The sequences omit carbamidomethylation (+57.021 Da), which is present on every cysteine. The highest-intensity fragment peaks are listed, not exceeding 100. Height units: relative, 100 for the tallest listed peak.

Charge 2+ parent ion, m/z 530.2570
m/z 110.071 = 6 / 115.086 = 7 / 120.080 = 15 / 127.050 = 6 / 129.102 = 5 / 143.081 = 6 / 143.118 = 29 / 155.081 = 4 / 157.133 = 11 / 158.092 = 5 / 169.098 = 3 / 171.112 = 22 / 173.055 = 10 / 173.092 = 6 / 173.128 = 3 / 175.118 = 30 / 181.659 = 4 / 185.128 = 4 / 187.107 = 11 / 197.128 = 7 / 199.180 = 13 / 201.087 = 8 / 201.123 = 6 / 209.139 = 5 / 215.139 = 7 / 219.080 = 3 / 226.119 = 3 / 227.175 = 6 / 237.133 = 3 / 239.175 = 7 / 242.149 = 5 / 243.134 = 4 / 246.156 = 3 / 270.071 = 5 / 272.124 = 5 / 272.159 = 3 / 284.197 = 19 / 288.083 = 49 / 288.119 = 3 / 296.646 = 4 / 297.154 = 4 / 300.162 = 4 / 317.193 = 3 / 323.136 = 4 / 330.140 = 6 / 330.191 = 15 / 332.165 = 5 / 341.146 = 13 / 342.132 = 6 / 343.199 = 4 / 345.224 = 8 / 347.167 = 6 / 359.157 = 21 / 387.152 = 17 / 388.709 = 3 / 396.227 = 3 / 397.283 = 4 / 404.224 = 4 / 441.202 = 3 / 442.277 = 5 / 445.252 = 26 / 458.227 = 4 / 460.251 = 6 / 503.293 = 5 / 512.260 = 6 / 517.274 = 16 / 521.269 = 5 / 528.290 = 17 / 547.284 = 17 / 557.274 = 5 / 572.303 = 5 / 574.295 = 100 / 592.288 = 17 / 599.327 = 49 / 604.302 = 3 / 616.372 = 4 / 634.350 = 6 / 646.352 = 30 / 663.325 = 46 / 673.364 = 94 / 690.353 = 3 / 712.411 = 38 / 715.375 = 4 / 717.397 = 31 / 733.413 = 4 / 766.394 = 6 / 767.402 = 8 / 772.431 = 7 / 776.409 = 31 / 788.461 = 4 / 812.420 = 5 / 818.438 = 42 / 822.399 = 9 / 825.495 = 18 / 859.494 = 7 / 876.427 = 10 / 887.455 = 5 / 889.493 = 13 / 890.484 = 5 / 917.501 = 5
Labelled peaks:
- 175.118: y1 +R
- 347.167: y3 +GD
- 460.251: y4 +L
- 517.274: y5 +G
- 574.295: y6 +G
- 673.364: y7 +V
- 772.431: y8 +V
- 887.455: y9 +D
- 173.055: b2 +GD
- 288.083: b3 +D
- 387.152: b4 +V
- 158.092: y1-17
- 330.140: y3-17
- 557.274: y6-17
- 270.071: b3-18
- 359.157: a4
Assignment: GDDVVGGLGDR, 0.99
Mods: none; Monoisotopic mass: 1058.4993 Da; Precursor mass error: +0.2 ppm; Bond coverage: 8 of 10; Source protein: Uncharacterized oxidoreductase Rv1144 (Rv1144, P9WGQ7); Position in protein: 39-49; Stretches of unproven order: G1-D2, G9-D10
Likely co-fragmented peptide: AVILAM(+15.99)GAAAR [z=2] - b2 171.112, y2 246.156, b3 284.197, y3 317.193, b4 397.283, y5 445.252, y6 592.288, y7 663.325, y8 776.409, y9 889.493

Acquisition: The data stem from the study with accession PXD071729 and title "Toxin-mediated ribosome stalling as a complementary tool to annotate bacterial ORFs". Species: Mycobacterium tuberculosis H37Rv. Proteins were cut into peptides with trypsin. Spectra from Orbitrap Eclipse.